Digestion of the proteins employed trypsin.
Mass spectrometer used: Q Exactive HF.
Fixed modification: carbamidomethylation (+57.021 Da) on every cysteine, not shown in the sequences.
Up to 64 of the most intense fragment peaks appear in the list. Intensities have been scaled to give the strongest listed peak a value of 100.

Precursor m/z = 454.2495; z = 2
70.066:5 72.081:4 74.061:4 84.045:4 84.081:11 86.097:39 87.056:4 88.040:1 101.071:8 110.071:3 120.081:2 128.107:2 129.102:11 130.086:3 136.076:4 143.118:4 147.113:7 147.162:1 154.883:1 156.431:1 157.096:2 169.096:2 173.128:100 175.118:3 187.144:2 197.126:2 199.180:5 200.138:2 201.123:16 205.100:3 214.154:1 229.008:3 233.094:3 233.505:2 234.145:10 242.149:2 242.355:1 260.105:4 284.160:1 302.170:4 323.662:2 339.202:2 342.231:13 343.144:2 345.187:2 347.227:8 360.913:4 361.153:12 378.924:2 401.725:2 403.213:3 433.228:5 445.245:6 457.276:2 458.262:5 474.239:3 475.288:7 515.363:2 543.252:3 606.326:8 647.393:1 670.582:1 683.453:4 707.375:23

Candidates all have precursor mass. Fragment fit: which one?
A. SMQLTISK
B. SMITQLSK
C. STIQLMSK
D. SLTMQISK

D. Matches among the b and y ions: 3 for A, 4 for B, 4 for C and 8 for D.

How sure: firm, 99%
Peaks accounted for:
- imm T, 74.061
- imm Q-NH3, 84.045
- imm K-NH3, 84.081
- imm L/I, 86.097
- imm Q, 101.071
- y1-H2O+, 129.102
- y1-NH3+, 130.086
- y1+, 147.113
- a2+, 173.128
- b2+, 201.123
- internal TM-CO, 205.100
- internal QI-CO, 214.154
- internal TM, 233.094
- y2+, 234.145
- internal QI, 242.149
- internal MQ, 260.105
- b3-H2O+, 284.160
- b3+, 302.170
- internal TMQ-H2O, 343.144
- y6-H2O++, 345.187
- y3+, 347.227
- internal TMQ, 361.153
- y7-H2O++, 401.725
- precursor-H2O++, 445.245
- y4-H2O+, 457.276
- y4-NH3+, 458.262
- internal LTMQ, 474.239
- y4+, 475.288
- y5+, 606.326
- y6+, 707.375